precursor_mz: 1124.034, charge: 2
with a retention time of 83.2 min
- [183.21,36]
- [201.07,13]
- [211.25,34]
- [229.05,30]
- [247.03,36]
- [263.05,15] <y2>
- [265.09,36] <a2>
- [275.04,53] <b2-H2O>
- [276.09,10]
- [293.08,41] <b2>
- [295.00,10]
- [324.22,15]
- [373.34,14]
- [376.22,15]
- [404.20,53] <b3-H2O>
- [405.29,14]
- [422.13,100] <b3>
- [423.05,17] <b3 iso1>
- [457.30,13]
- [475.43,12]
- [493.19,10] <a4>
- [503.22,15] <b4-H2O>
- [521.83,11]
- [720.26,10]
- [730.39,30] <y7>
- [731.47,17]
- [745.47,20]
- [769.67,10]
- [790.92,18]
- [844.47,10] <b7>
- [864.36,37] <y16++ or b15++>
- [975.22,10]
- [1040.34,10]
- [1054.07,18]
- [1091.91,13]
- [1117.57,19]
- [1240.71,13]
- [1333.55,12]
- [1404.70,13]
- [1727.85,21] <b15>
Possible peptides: {"EYEVPLLAEEDTKPLDAADE": "90%"}
Mods: none; Chemical formula: C98H151N21O39; Calculated mass: 2246.0478 Da; Share of listed intensity explained: 50%; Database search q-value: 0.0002

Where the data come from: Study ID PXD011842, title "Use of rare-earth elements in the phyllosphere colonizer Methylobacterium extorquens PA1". Organism of origin: Methylorubrum extorquens PA1. The sample: strain: PA1; material: bacterial cells; setting: in planta (Arabidopsis thaliana phyllosphere). Digestion enzyme: trypsin. For these measurements the instrument was Orbitrap Fusion and fragmentation was done by HCD. Fragment masses are of low resolution, good to about 0.5 m/z.